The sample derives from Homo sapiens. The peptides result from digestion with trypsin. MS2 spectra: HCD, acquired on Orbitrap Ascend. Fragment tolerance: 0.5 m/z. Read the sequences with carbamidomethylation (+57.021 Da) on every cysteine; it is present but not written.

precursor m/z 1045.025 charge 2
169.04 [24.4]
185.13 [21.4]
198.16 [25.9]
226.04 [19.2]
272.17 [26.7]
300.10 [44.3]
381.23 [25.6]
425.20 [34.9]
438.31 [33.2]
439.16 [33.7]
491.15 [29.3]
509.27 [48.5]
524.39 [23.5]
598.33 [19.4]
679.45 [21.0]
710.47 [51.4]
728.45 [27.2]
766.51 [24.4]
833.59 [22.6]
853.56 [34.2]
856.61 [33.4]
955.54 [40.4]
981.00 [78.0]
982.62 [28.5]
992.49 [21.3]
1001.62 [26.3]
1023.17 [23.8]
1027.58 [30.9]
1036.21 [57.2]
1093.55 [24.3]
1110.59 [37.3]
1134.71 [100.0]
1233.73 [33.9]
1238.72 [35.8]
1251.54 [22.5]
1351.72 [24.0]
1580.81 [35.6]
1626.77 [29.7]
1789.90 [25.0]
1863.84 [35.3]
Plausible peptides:
1) LWYCDLQQESSGIAGILK[+8.0142], 0.99
Modifications: a heavy SILAC label on K18; Chemical formula: C87[13C]6H145N21[15N]2O29S; Intensity explained: 42%; From protein: Prolyl endopeptidase (PREP, P48147); Protein positions: 261-278; Protein's organism: Homo sapiens; Stretches of unproven order: L1-W2, C4-D5, G12-I13, I16-K18
Peak labels: 272.17 a(2) | 300.10 b(2) | 381.23 y(3) | 438.31 y(4) | 509.27 y(5) | 679.45 y(7) | 766.51 y(8) | 853.56 y(9) | 982.62 y(10) | 1036.21 p-H2O²⁺ | 1093.55 y(11)-NH3 | 1110.59 y(11) | 1238.72 y(12) | 1351.72 y(13) | 1580.81 b(13) | 1626.77 y(15) | 1789.90 y(16)